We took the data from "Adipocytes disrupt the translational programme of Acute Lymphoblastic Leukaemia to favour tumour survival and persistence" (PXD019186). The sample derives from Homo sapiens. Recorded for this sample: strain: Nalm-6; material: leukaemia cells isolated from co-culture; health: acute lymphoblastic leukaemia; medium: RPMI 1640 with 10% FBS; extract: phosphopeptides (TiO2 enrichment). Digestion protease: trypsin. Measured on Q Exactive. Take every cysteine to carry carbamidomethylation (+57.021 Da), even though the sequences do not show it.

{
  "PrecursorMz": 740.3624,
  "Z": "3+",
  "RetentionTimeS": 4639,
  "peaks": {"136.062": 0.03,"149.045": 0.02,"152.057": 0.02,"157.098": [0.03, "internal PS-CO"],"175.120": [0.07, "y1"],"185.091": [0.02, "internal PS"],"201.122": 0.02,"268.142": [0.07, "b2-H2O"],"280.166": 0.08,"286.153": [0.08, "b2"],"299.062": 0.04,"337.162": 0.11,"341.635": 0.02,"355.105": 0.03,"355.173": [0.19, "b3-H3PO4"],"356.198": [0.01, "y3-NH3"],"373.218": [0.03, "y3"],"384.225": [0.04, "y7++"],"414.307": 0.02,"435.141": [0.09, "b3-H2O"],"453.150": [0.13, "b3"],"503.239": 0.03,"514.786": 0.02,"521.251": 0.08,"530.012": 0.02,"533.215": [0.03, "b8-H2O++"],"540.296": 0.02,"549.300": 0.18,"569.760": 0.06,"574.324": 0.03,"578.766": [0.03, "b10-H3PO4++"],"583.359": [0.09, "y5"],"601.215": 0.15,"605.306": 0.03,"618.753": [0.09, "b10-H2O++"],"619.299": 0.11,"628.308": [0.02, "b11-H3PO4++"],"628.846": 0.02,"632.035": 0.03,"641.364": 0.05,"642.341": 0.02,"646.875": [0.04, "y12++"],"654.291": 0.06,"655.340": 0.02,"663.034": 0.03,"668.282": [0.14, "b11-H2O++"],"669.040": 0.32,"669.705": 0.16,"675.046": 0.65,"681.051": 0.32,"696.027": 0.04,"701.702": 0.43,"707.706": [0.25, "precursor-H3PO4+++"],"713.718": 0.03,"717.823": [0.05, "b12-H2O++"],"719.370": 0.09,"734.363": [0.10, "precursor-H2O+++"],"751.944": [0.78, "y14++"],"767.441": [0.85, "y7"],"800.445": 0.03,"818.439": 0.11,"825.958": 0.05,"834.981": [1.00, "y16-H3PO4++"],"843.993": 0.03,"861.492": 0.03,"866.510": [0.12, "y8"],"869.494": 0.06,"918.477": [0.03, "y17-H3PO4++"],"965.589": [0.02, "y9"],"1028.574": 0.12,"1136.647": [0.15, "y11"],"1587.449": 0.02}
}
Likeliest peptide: ERS(ph)PS(ph)PLRGNVVPSPLPTR, very high
Elemental formula: C89H153N29O33P2
Calculated monoisotopic mass: 2218.0661 Da
Precursor error: -0.3 ppm
Explained intensity: 54%
Bond coverage: 11 of 18
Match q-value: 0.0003
Measured neutral mass: 2218.065 Da
Order taken from the database: E1-R2, P4-S5, P6-L7, G9-N10, P13-S14, P15-L16, P17-T18